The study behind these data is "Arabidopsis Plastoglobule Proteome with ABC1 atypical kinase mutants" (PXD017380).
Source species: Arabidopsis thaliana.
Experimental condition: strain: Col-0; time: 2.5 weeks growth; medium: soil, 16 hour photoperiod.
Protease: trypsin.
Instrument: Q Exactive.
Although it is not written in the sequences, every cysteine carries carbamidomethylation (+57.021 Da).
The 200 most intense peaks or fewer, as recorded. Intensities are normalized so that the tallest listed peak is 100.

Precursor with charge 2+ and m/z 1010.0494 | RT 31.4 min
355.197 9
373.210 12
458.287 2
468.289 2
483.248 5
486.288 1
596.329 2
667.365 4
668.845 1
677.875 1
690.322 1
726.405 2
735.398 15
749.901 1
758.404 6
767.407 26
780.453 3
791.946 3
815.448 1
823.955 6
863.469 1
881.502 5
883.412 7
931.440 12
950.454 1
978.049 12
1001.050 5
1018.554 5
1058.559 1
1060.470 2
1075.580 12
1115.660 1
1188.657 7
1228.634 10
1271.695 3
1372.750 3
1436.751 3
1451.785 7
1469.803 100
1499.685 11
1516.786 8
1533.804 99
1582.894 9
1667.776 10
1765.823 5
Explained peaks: y14-CH4SO = 1469.803, y14 = 1533.804, y14++ = 767.407, y10 = 1075.580, parent-CH4SO++ = 978.049, b4 = 373.210, b4-H2O = 355.197, y15-CH4SO = 1582.894, y14-NH3 = 1516.786, y11 = 1188.657, y15++ = 823.955, y14-H2O++ = 758.404, parent-H2O++ = 1001.050, y4 = 483.248, y9 = 1018.554, y8 = 881.502, y6 = 667.365, y13 = 1436.751, y13-CH4SO = 1372.750, y15-CH4SO++ = 791.946, y7 = 780.453, y5 = 596.329, b5-H2O = 468.289, b5 = 486.288, y10-NH3 = 1058.559, y15-NH3++ = 815.448
Best hit: ASTIIPTM[Oxidation]IGHTIAIHNGR
Posterior probability: 99%
Modified residues: oxidation on M8; Formula: C87H147N27O26S; Monoisotopic mass: 2018.0731 Da; Backbone bonds with an ion: 11 of 18; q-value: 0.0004; Source protein: Small ribosomal subunit protein uS19c (rps19, P56808); Location: 37-55; Protein's organism: Arabidopsis thaliana; Observed mass: 2018.084 Da